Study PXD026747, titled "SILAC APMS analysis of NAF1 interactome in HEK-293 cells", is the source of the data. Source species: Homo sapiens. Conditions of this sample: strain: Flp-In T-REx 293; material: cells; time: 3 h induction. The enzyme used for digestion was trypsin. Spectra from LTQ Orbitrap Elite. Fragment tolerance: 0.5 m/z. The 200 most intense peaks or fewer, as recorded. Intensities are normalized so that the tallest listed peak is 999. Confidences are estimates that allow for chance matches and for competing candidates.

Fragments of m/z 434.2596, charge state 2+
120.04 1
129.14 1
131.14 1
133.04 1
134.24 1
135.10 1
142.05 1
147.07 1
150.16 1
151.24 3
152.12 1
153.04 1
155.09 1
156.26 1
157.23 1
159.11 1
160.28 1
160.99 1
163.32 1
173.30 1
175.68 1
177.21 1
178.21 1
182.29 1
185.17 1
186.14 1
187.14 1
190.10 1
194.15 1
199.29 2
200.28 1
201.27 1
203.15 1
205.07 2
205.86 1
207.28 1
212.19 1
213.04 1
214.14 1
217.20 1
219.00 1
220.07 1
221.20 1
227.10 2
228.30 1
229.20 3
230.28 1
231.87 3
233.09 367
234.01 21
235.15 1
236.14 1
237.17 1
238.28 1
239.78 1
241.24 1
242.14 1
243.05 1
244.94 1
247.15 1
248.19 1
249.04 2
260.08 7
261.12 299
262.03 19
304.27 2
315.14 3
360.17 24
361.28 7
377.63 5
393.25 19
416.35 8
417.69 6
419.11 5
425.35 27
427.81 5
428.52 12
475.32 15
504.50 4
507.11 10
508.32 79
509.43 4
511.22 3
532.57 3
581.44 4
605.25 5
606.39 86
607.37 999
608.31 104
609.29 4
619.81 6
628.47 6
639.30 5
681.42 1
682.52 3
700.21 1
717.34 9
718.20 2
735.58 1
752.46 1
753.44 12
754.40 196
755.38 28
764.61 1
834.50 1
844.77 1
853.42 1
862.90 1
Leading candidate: IFVDIEK[Label:2H(4)]
Probability correct: 0.99
Also possible: none in contention
Mods: a SILAC label on K7 | Error: -0.6 ppm | Matched intensity: 86% | Backbone bonds with an ion: 3 of 6 | Source protein: Glycogen phosphorylase, liver form (PYGL, P06737) | Measured neutral mass: 866.505 Da | Order taken from the database: D4-K7
Peak annotations:
mz,ion
607.37,y5
233.09,a2
261.12,b2
754.40,y6
608.31,y5 M+1
508.32,y4
755.38,y6 M+1
425.35,precursor-H2O++
360.17,b3
361.28,b3 M+1
509.43,y4 M+1